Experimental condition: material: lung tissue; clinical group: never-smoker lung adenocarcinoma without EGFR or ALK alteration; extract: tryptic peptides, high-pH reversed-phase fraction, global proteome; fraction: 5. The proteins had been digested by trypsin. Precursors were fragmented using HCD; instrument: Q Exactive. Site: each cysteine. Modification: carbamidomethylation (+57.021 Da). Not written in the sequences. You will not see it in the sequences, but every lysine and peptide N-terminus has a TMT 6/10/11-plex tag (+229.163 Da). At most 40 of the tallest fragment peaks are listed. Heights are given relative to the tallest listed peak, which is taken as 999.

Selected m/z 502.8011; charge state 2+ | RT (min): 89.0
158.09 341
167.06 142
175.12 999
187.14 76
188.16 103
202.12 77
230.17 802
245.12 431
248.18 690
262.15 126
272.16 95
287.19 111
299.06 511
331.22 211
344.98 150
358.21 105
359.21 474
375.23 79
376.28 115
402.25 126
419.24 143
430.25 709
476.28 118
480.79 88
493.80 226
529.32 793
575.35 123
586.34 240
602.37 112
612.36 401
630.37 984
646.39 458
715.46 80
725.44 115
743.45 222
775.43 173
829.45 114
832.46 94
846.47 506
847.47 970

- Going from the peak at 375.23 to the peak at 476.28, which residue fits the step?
  Observed difference: 101.05. Matching residue: threonine (T). Residue mass: 101.05.

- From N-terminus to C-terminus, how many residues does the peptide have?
  Residue count: 7.

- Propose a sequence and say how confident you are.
  EAVTLSR
Confidence: confident, 99%

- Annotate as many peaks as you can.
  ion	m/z
y1+	175.12
b4+	630.37
cleaved tag	230.17
b3+	529.32
b2+	430.25
b1+	359.21
y6+	646.39
y2-NH3+	245.12
b4-H2O+	612.36
y1-NH3+	158.09
p-H2O++	493.80
b5+	743.45
a1+	331.22
a2+	402.25
y2+	262.15
y5+	575.35
y4+	476.28
b5-H2O+	725.44
a4+	602.37
y3-NH3+	358.21
int. AVT	272.16
a5+	715.46
y3+	375.23

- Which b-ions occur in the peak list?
  b1, b2, b3, b4 and b5.